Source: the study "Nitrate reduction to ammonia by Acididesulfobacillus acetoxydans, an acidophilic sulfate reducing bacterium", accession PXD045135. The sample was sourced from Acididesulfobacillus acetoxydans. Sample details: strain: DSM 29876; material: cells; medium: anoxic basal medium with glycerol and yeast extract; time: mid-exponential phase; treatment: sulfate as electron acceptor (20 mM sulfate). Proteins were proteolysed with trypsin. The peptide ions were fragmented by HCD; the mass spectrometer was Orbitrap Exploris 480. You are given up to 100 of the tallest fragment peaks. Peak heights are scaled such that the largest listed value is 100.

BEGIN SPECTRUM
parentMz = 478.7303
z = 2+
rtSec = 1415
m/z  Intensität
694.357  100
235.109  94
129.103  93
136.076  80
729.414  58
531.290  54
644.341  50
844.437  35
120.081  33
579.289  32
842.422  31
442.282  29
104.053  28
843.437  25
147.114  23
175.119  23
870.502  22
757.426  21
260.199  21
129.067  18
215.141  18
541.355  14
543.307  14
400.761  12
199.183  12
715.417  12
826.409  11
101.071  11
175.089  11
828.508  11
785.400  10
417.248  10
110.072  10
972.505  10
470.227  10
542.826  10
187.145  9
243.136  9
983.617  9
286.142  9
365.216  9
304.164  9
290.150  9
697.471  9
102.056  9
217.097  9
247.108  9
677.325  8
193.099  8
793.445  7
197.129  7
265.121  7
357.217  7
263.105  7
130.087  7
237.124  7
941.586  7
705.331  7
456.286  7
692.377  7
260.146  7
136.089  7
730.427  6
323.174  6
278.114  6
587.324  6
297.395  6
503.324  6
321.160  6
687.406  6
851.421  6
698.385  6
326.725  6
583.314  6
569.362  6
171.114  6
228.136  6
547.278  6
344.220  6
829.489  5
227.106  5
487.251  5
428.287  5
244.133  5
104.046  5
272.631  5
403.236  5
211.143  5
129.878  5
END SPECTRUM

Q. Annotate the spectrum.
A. 175.119 is y1; 304.164 is y2; 417.248 is y3; 531.290 is y4; 694.357 is y5; 263.105 is b2; 677.325 is y5-NH3; 235.109 is a2; 102.056 is immonium E; 120.081 is immonium F; 136.076 is immonium Y

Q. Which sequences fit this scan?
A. DFYNLER [95%]
Likely interfering peptide: MKIKDVIIENPEKDLK, charge 4, m/z 479.03; its peaks: 147.114 is y1; 260.146 is b2; 260.199 is y2; 503.324 is y4; 715.417 is b6; 729.414 is y6; 828.508 is b7; 941.586 is b8; 972.505 is y8